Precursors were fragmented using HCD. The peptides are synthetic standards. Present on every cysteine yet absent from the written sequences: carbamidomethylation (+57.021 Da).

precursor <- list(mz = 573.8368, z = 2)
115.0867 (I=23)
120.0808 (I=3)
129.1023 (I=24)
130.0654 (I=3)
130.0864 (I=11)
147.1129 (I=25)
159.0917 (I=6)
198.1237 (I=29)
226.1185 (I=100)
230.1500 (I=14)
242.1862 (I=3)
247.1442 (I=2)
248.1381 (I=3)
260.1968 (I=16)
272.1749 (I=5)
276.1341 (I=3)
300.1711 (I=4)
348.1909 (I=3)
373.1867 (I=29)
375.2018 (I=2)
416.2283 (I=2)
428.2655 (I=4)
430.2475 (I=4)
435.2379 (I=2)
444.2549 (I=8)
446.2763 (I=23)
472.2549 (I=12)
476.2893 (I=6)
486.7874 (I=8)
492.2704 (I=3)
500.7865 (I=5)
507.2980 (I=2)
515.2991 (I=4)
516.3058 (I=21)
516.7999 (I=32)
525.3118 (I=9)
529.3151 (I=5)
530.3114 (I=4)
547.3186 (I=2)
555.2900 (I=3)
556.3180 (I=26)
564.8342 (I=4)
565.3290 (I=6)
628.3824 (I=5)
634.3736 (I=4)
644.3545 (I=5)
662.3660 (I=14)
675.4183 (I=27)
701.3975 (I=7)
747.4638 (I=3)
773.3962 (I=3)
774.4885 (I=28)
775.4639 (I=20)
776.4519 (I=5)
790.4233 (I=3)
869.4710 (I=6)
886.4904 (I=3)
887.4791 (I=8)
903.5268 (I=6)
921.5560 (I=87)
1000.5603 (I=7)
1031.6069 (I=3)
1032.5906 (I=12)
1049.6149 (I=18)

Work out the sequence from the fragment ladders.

The precursor appears at m/z 573.8368 with charge 2+; its neutral mass is 1145.659 Da.

y series from the C-terminal end, starting value H2O + H+ (19.018):
y1 147.1129: +128.0951 = K
y2 260.1968: +113.0839 = L/I
y3 446.2763: +186.0795 = W
y5 675.4183: +229.1420 = a mass that would fit K + T
y6 774.4885: +99.0702 = V
y7 921.5560: +147.0675 = F
y8 1049.6149: +128.0589 = Q
Last y ion to whole peptide (MH+): 97.05 = P

The b series is read from the N-terminus and starts from a proton (1.007):
b2 226.1185: +225.1112 = a mass that would fit P + Q
b3 373.1867: +147.0682 = F
b4 472.2549: +99.0682 = V
b6 701.3975: +229.1426 = a mass that would fit K + T
b7 887.4791: +186.0816 = W
b8 1000.5603: +113.0812 = L/I
From the last b ion up to MH+ less water: 128.10 = K

Sequence with mass gaps: PQFV[gap 229.1426]WLK. Any L could be I.

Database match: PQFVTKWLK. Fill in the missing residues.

TK weighs 229.143, for the gap of 229.1426.
Whole peptide: calculated 1145.660 Da, measured 1145.659.

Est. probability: 0.99
Annotated peaks: 120.0808 [imm F] | 129.1023 [y1-H2O] | 130.0864 [y1-NH3] | 147.1129 [y1] | 159.0917 [imm W] | 198.1237 [a2] | 226.1185 [b2] | 230.1500 [int TK] | 242.1862 [y2-H2O] | 247.1442 [int FV] | 248.1381 [int QF-CO] | 260.1968 [y2] | 272.1749 [int WL-CO] | 276.1341 [int QF] | 300.1711 [int WL] | 348.1909 [int FVT] | 373.1867 [b3] | 375.2018 [int QFV] | 416.2283 [int TKW] | 428.2655 [y3-H2O] | 435.2379 [b7-H2O++] | 446.2763 [y3] | 472.2549 [b4] | 476.2893 [int FVTK] | 492.2704 [b8-NH3++] | 500.7865 [b8++] | 515.2991 [int VTKW] | 516.3058 [y8-H2O++] | 516.7999 [y8-NH3++] | 525.3118 [y8++] | 529.3151 [int TKWL] | 555.2900 [b5-H2O] | 564.8342 [precursor-H2O++] | 565.3290 [precursor-NH3++] | 675.4183 [y5] | 701.3975 [b6] | 774.4885 [y6] | 869.4710 [b7-H2O] | 887.4791 [b7] | 921.5560 [y7] | 1000.5603 [b8] | 1031.6069 [y8-H2O] | 1032.5906 [y8-NH3] | 1049.6149 [y8]